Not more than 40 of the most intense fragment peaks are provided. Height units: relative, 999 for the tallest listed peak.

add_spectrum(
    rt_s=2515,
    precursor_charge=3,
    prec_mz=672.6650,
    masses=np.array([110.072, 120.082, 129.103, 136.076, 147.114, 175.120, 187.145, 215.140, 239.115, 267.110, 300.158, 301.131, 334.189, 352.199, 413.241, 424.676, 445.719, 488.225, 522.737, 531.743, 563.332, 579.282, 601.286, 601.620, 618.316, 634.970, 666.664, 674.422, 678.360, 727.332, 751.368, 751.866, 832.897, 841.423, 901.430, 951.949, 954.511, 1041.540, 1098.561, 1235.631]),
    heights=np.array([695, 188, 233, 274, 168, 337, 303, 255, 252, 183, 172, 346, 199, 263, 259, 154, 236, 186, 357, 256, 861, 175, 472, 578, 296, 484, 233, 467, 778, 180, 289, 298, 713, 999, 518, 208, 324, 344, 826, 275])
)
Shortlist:
* ITHYHEHGSLYDFLQR (high, 99%)
Elemental formula: C92H130N26O26
Calculated mass: 2014.9650 Da
Mass error: +4.1 ppm
Share of listed intensity explained: 88%
Cleavages seen: 12 of 15
Organism: Homo sapiens
Precursor neutral mass: 2014.973 Da
Assigned peaks: [(110.072, "imm. H"), (120.082, "imm. F"), (136.076, "imm. Y"), (175.120, "y1"), (187.145, "a2"), (215.140, "b2"), (239.115, "int. TH"), (267.110, "int. HE"), (301.131, "int. HY"), (334.189, "b3-18"), (352.199, "b3"), (488.225, "b8^2"), (522.737, "b9-18^2"), (531.743, "b9^2"), (563.332, "y4"), (579.282, "b10-18^2"), (601.286, "y14^3"), (601.620, "y14^3+i"), (618.316, "y10^2"), (634.970, "y15^3"), (666.664, "precursor-18^3"), (678.360, "y5"), (727.332, "b12^2"), (751.368, "y12^2"), (751.866, "y12^2+i"), (832.897, "y13^2"), (841.423, "y6"), (901.430, "y14^2"), (951.949, "y15^2"), (954.511, "y7"), (1041.540, "y8"), (1098.561, "y9"), (1235.631, "y10")]

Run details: Sample from Homo sapiens. Fragmentation by HCD.